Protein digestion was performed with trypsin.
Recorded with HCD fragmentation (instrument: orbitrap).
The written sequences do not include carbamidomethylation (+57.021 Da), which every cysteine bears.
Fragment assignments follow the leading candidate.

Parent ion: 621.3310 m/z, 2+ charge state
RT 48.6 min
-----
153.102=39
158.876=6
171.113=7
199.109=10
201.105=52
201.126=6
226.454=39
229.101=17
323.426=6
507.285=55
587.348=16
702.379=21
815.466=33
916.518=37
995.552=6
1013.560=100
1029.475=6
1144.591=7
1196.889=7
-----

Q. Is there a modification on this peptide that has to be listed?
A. No, none to report.

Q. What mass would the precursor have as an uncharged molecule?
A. From (m/z − 1.00728) × 2 we get 1240.647 Da.

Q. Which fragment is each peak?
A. 587.348 -> y5, 702.379 -> y6, 815.466 -> y7, 916.518 -> y8, 1013.560 -> y9, 507.285 -> y9 2+, 1144.591 -> y10, 229.101 -> b2, 995.552 -> y9-H2O, 201.105 -> a2, 171.113 -> int. PT-CO, 199.109 -> int. PT

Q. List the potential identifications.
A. PMPTLDDLLAR (99%)

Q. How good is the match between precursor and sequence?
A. Theoretical m/z 621.3316; mass error -0.9 ppm.

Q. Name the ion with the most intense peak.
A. The ion y9 gives the peak at m/z 1013.560; it corresponds to the last 9 residues (PTLDDLLAR), charge 1+.

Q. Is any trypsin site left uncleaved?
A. No site was missed.

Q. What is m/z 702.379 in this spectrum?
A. m/z 702.379 represents y6, namely the last 6 residues (DDLLAR), charge 1+.